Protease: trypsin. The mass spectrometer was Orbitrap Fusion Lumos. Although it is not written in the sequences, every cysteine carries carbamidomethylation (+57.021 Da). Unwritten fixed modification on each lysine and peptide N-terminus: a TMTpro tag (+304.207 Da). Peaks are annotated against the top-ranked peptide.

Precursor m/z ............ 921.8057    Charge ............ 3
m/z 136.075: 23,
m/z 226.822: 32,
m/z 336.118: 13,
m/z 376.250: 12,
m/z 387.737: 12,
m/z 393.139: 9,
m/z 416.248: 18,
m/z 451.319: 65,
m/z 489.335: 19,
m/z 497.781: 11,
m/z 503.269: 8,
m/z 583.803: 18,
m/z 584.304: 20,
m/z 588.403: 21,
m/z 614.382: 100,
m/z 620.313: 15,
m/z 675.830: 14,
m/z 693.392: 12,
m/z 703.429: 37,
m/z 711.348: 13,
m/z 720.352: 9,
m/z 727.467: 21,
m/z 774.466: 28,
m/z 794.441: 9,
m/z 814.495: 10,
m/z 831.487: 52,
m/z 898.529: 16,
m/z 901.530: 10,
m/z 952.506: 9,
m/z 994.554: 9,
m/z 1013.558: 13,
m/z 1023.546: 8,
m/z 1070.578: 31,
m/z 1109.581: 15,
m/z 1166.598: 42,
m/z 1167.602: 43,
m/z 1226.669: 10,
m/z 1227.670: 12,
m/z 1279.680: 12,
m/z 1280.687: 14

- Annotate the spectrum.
  y1 +K = 451.319; y2 +Y = 614.382; y3 +I = 727.467; y4 +S = 814.495; y5 +S = 901.530; b2 +LA = 489.335; b4 +GM(+15.99) = 693.392; b5 +T = 794.441; b7 +GT = 952.506; b8 +A = 1023.546; Y immonium = 136.075

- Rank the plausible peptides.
  LAGM(+15.99)TGTADTEAFEFSSIYK
Chance of being right: 99%

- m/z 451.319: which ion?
  m/z 451.319, ion y1, the last residue (K), charge 1+.

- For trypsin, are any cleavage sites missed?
  No missed cleavages.